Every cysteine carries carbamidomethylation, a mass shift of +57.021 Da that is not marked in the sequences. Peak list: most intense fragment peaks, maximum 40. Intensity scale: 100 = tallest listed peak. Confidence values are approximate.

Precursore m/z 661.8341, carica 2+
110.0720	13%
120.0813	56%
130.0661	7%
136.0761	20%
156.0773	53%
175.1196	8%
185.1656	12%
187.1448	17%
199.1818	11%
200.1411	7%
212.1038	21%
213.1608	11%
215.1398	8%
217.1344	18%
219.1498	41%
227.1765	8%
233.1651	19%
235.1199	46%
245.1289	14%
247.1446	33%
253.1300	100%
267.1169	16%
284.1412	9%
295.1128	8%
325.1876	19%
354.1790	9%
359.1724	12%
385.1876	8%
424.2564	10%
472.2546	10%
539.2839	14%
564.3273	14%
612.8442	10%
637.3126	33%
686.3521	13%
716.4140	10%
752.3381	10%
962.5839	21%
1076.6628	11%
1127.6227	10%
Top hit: FPNLVDPWTPH 99%
Chemical formula: C64H87N15O16 | Bonds covered: 8 of 10 | Protein's organism: Homo sapiens | Neutral mass: 1321.654 Da
Peak assignments: 156.0773 y1, 253.1300 y2, 354.1790 y3, 637.3126 y5, 752.3381 y6, 245.1289 b2, 359.1724 b3, 472.2546 b4, 686.3521 b6, 235.1199 y2-H2O, 217.1344 a2, 185.1656 internal LV-CO, 212.1038 internal PN, 213.1608 internal LV, 284.1412 internal PW, 325.1876 internal PNL, 385.1876 internal PWT, 424.2564 internal PNLV, 539.2839 internal PNLVD, 110.0720 imm. H, 120.0813 imm. F

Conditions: organism=Homo sapiens. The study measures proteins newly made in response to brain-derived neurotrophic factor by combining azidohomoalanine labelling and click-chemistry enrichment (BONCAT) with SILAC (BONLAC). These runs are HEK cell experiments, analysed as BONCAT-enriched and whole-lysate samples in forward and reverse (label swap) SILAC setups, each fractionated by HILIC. Recorded for this sample: material: cultured cells; fraction: HILIC fraction 05. Spectra were acquired by HCD fragmentation.